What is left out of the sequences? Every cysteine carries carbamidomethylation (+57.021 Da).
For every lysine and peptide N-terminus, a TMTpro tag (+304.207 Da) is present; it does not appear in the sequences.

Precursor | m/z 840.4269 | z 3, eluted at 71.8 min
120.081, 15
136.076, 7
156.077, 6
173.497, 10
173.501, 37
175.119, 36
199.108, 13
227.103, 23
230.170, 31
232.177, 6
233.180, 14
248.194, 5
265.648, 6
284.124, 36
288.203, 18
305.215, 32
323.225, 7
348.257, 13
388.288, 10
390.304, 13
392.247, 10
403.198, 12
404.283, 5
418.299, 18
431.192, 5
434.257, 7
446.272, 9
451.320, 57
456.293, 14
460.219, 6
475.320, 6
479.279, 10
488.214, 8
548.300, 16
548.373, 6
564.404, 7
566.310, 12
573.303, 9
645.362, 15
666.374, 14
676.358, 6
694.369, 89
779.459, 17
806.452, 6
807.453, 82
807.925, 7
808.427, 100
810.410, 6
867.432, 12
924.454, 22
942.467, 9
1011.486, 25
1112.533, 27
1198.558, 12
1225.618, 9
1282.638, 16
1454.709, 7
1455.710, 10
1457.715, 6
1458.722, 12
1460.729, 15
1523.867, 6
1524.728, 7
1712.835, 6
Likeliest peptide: SSSQIPEGFGLTSGGSNYSLAR
Confidence: confident, 99%
Alternative assignments: none
Mods: only the fixed ones | Molecular formula: C102[13C]7H172N28[15N]2O38 | Mass error: -1.4 ppm | Bond coverage: 14 of 21 | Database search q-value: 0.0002 | Protein: WD repeat-containing protein 7 (Wdr7, Q9ERH3) | Position in protein: 1150-1171 | Organism: Rattus norvegicus
What each peak is: [(120.081, "F immonium"), (136.076, "Y immonium"), (175.119, "y1"), (284.124, "internal PEG"), (305.215, "intact tag"), (392.247, "b1"), (431.192, "internal PEGF"), (446.272, "y4"), (479.279, "b2"), (488.214, "internal PEGFG"), (548.300, "b3-H2O"), (566.310, "b3"), (666.374, "a4"), (676.358, "b4-H2O"), (694.369, "b4"), (779.459, "a5"), (807.453, "b5"), (810.410, "y7"), (867.432, "y8"), (924.454, "y9"), (1011.486, "y10"), (1112.533, "y11"), (1225.618, "y12"), (1282.638, "y13"), (1712.835, "y17")]

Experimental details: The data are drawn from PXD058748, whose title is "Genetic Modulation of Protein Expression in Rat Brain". Biological source: Rattus norvegicus. The sample: material: whole brain. Enzymatic digestion was performed using trypsin. Acquisition details: instrument Orbitrap Fusion, fragmentation HCD.